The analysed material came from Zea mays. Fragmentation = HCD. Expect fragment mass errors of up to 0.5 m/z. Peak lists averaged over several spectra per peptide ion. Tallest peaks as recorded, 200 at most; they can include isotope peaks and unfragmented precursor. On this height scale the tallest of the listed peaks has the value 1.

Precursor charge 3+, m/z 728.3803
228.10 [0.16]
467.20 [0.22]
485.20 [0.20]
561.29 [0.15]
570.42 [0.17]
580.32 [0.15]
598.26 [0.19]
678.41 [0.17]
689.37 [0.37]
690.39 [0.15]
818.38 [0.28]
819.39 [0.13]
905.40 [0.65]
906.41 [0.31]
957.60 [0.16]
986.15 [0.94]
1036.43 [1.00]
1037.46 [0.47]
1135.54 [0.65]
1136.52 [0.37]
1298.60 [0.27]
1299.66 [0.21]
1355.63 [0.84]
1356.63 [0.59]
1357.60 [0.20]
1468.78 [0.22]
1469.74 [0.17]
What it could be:
  IVGSLSGTLGYVMSELEDGKK [firm]
PTMs: none
Elemental formula: C95H159N23O33S
Monoisotopic mass: 2182.1191 Da
Explained intensity: 85%
Bonds covered: 10 of 20
Residues whose order the peaks leave open: I1-V2, S4-T8, L16-K21
Annotated peaks:
mz,ion
689.37,y6
818.38,y7
905.40,y8
1036.43,y9
1135.54,y10
1298.60,y11
1355.63,y12
678.41,y12²⁺
1468.78,y13
957.60,y18²⁺
986.15,y19²⁺
690.39,y6+i
819.39,y7+i
906.41,y8+i
1037.46,y9+i
1136.52,y10+i
1299.66,y11+i
1356.63,y12+i
1469.74,y13+i